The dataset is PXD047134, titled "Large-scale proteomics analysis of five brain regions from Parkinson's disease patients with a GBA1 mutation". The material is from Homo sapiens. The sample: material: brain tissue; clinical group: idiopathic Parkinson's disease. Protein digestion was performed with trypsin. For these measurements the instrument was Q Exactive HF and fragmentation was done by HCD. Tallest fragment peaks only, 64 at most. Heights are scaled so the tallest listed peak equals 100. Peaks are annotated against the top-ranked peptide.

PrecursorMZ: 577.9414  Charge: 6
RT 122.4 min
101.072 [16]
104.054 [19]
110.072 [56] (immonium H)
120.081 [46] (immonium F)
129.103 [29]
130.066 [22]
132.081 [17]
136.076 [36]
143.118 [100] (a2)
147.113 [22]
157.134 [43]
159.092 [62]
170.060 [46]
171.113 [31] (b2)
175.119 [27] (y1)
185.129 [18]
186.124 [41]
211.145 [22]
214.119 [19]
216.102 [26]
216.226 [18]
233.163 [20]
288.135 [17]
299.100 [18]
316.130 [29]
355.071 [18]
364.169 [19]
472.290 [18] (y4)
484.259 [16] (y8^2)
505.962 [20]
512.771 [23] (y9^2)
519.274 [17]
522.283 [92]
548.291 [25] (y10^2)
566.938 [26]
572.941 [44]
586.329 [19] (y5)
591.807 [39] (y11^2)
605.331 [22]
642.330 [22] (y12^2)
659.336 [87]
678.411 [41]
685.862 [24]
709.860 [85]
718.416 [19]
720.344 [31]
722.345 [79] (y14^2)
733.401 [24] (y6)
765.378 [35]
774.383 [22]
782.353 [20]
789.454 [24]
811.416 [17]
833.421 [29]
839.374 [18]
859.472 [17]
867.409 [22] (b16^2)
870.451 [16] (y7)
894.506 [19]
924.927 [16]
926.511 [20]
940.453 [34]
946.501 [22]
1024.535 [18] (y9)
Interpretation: GLTEGLHGFHVHEFGDNTAGCTSAGPHFNPLSR
Match confidence: strong
Monoisotopic mass: 3461.5960 Da
Precursor mass error: +2.5 ppm
Matched intensity: 30%
Source protein: Superoxide dismutase [Cu-Zn] (SOD1, P00441)
Residues: 38-70
Protein's organism: Homo sapiens
Precursor neutral mass: 3461.605 Da
Residues the ladder does not order: G1-L2, T3-D16, N17-A19, G20-C21, P30-S32